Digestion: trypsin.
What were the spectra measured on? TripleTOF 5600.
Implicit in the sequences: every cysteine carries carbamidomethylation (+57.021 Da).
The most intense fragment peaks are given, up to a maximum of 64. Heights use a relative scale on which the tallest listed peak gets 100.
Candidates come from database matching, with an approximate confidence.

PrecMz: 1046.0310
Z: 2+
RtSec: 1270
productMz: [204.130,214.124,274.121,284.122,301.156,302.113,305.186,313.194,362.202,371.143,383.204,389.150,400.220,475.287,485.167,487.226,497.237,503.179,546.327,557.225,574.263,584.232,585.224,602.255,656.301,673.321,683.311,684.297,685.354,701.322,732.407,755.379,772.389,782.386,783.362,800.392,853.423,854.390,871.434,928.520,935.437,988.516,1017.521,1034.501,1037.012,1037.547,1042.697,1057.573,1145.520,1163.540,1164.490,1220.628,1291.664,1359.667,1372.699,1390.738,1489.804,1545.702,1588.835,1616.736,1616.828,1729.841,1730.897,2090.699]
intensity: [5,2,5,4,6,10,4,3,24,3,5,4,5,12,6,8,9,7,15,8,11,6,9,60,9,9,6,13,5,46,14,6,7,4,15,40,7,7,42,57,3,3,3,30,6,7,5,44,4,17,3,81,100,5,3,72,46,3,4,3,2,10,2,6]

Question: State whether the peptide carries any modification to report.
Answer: No reportable modification.

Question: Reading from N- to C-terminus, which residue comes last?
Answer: K = lysine.

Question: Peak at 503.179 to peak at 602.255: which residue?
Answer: A difference of 99.076 is observed; it matches valine (V), residue mass 99.068.

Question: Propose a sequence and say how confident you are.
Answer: DWSNVVVAYEPVWAIGTGK (confident, 99%)

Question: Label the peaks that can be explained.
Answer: 274.121 a2 | 302.113 b2 | 305.186 y3 | 362.202 y4 | 383.204 internal PVW | 389.150 b3 | 400.220 internal SNVV | 475.287 y5 | 487.226 internal WSNV | 503.179 b4 | 546.327 y6 | 574.263 a5 | 585.224 b5-NH3 | 602.255 b5 | 683.311 b6-H2O | 684.297 b6-NH3 | 701.322 b6 | 732.407 y7 | 782.386 b7-H2O | 783.362 b7-NH3 | 800.392 b7 | 853.423 b8-H2O | 854.390 b8-NH3 | 871.434 b8 | 928.520 y9 | 988.516 y18^2+ | 1034.501 b9 | 1037.012 parent-H2O^2+ | 1057.573 y10 | 1145.520 b10-H2O | 1163.540 b10 | 1220.628 y11 | 1291.664 y12 | 1359.667 b12 | 1372.699 y13-H2O | 1390.738 y13 | 1489.804 y14 | 1729.841 b15

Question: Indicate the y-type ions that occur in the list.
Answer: y3, y4, y5, y6, y7, y9, y10, y11, y12, y13, y14 and y18.

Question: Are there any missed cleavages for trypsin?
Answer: None.

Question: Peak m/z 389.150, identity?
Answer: The signal at m/z 389.150 corresponds to b3, namely the first 3 residues (DWS), charge 1+.